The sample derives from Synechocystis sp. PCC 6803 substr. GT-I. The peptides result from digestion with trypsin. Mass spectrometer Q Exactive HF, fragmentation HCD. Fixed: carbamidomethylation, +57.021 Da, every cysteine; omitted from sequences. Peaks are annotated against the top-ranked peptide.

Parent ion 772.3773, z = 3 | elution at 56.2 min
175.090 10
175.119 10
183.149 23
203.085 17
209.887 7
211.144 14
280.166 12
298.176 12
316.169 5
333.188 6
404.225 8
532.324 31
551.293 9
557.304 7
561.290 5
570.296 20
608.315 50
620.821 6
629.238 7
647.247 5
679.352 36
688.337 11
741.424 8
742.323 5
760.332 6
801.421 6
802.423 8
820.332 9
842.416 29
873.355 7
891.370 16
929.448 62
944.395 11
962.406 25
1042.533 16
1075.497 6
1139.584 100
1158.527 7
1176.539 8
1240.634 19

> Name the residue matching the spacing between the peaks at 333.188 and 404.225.
The gap comes to 71.037. The residue that fits is alanine (A), residue mass 71.037.

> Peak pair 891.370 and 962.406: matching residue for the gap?
The separation is 71.036, consistent with alanine (A) at residue mass 71.037.

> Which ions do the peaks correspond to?
a2 175.090
y1 175.119
int. PL-CO 183.149
b2 203.085
int. PL 211.144
int. PLS-H2O 280.166
int. PLS 298.176
b3 316.169
y3 333.188
y4 404.225
y5 551.293
y11-H2O^2 561.290
y11^2 570.296
y6 608.315
y12^2 620.821
y7 679.352
b8 820.332
y8 842.416
b9-H2O 873.355
b9 891.370
y9 929.448
b10-H2O 944.395
b10 962.406
y10 1042.533
b11 1075.497
y11 1139.584
b12-H2O 1158.527
b12 1176.539
y12 1240.634

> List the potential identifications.
AMICGGTEAAITPLSYAGFASAR - 0.99

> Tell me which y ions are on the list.
y1, y3, y4, y5, y6, y7, y8, y9, y10, y11 and y12.